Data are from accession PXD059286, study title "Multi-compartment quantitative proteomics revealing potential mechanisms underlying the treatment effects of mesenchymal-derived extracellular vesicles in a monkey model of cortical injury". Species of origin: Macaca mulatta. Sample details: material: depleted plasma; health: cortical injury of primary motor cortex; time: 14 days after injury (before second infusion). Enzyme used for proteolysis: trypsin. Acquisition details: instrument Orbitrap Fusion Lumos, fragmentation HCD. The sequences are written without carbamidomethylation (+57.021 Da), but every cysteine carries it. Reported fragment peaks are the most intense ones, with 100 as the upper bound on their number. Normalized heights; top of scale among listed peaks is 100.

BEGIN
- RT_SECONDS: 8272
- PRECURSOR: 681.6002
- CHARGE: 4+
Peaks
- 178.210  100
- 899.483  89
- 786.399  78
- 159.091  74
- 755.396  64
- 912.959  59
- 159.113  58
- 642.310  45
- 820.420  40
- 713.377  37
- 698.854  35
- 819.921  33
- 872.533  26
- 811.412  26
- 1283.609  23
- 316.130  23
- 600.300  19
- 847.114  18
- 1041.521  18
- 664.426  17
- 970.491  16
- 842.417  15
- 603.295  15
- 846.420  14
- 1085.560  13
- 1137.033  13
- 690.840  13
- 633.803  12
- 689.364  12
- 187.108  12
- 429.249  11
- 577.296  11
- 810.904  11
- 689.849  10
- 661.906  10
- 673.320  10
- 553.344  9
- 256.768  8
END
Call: SVGGKEDLIWELLNQAQEHFGKD(-18.01)K [85%]
Monoisotopic mass: 2722.3715 Da; Bond coverage: 13 of 23; Neutral mass: 2722.372 Da; Order not fixed by the main ion series: S1-V2, G3-K5, E6-D7, N14-Q15, H19-K24
Fragment assignments: imm(W) = 159.091, a2 = 159.113, b2 = 187.108, WE internal = 316.130, b5 = 429.249, y11-NH3 2+ = 633.803, y11 2+ = 642.310, b7 = 673.320, y12-H2O 2+ = 689.849, y12 2+ = 698.854, y6 = 713.377, y13 2+ = 755.396, b8 = 786.399, y14-H2O 2+ = 810.904, y14-NH3 2+ = 811.412, y14 2+ = 819.921, y14 2+ iso1 = 820.420, y7 = 842.417, y22 3+ = 846.420, b9 = 899.483, y15 2+ = 912.959, y8 = 970.491, y9 = 1041.521, b10 = 1085.560, y11 = 1283.609